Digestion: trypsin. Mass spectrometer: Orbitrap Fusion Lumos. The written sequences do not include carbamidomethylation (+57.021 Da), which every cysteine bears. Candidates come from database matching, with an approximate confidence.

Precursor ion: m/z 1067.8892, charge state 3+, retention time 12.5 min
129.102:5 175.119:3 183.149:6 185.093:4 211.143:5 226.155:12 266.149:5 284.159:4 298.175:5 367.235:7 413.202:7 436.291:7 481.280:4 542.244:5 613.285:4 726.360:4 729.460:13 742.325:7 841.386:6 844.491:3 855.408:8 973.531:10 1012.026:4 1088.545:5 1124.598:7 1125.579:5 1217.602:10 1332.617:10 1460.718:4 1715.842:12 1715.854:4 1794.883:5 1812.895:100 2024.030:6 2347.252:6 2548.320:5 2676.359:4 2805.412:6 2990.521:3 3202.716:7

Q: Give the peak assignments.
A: 175.12 is y1; 729.46 is y6; 844.49 is y7; 973.53 is y8; 1088.55 is y9; 1217.60 is y10; 1332.62 is y11; 1460.72 is y12; 1715.84 is y15; 1812.90 is y16; 1012.03 is y18++; 1124.60 is y20++; 2347.25 is y21; 2676.36 is y24; 2805.41 is y25; 211.14 is b2; 298.18 is b3; 726.36 is b7; 855.41 is b8; 1794.88 is y16-H2O; 183.15 is a2; 185.09 is int. PS; 226.16 is int. PK; 266.15 is int. PPA; 284.16 is int. PSV; 413.20 is int. PSVE; 436.29 is int. PKPL; 481.28 is int. PPASK; 542.24 is int. PSVEE; 613.29 is int. PSVEEA

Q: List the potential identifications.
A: LPSVEEAEVPKPLPPASKDEDEDIQSILR (confidence 0.99)